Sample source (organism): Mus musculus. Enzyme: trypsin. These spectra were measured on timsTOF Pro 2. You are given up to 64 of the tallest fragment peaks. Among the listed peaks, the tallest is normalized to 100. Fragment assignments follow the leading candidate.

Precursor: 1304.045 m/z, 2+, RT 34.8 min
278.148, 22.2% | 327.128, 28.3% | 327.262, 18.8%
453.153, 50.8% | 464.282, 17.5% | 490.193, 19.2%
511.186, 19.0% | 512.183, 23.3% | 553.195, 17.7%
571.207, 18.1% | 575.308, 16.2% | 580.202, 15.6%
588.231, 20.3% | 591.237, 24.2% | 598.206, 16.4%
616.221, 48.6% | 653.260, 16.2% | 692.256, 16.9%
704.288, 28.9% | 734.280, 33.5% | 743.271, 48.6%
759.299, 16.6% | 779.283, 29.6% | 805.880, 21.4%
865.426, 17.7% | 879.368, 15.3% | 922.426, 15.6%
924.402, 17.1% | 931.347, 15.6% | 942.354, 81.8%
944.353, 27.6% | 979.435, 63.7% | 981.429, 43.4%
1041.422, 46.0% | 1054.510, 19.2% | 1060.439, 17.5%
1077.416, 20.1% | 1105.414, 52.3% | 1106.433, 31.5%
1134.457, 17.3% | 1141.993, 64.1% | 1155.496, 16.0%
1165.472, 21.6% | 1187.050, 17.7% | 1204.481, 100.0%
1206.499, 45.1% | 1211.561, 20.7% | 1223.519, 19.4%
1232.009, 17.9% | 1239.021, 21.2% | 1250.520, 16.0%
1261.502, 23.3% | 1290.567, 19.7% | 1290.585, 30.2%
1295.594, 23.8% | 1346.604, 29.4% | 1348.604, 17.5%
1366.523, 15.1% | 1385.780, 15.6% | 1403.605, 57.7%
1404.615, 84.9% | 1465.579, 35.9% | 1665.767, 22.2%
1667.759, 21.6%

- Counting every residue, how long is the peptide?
  The peptide is 22 residues long.

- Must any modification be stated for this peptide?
  Yes, the peptide is modified: carbamidomethylation on C16.

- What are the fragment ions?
  278.148: y2
327.128: b2
490.193: int YYY
588.231: a5
598.206: b5-H2O
616.221: b5
779.283: b6
922.426: y8
942.354: b7
979.435: y9
1077.416: a8
1105.414: b8
1204.481: b9
1261.502: b10
1346.604: y12
1403.605: y13
1404.615: y13 isotope
1465.579: b12
1665.767: y15

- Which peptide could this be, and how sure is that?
  YYSSDYYYVGGFYGGC[Carbamidomethyl]NEALMK (prob. 99%)